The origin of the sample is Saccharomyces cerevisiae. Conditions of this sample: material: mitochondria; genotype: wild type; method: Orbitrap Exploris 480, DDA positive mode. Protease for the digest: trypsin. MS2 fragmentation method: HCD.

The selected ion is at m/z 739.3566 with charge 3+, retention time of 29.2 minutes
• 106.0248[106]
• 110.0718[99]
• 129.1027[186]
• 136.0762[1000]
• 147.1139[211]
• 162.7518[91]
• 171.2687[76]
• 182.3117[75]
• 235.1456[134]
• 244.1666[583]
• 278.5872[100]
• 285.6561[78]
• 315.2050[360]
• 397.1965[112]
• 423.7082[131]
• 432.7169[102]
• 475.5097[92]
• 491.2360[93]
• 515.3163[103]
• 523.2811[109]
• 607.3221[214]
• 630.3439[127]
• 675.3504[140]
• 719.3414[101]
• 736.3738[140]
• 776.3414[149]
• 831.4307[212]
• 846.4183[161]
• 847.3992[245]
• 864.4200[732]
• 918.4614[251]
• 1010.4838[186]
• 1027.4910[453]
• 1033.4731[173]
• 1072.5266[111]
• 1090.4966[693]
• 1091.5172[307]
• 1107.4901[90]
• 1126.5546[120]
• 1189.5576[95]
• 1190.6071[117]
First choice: QELHVEGAYVGDSSNDTVAPK
Match confidence: 99%
Molecular formula: C94H146N26O36 | Theoretical neutral mass: 2215.0393 Da | Backbone bonds with an ion: 14 of 20 | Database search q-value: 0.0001 | Source protein: Altered inheritance of mitochondria protein 24, mitochondrial (AIM24, P47127) | Organism: Saccharomyces cerevisiae | Residues the ladder does not order: Q1-V5, S14-N15, T17-V18
Matched peaks: Imm-H at 110.07, y1-H2O at 129.10, Imm-Y at 136.08, y1 at 147.11, y2 at 244.17, y3 at 315.21, b7^2 at 397.20, b8-H2O^2 at 423.71, b8^2 at 432.72, y5 at 515.32, b5 at 607.32, y6 at 630.34, b6-NH3 at 719.34, b6 at 736.37, y8 at 831.43, b8-H2O at 846.42, b8-NH3 at 847.40, b8 at 864.42, y9 at 918.46, b9 at 1027.49, y10 at 1033.47, y11 at 1090.50, b10 at 1126.55, y12 at 1189.56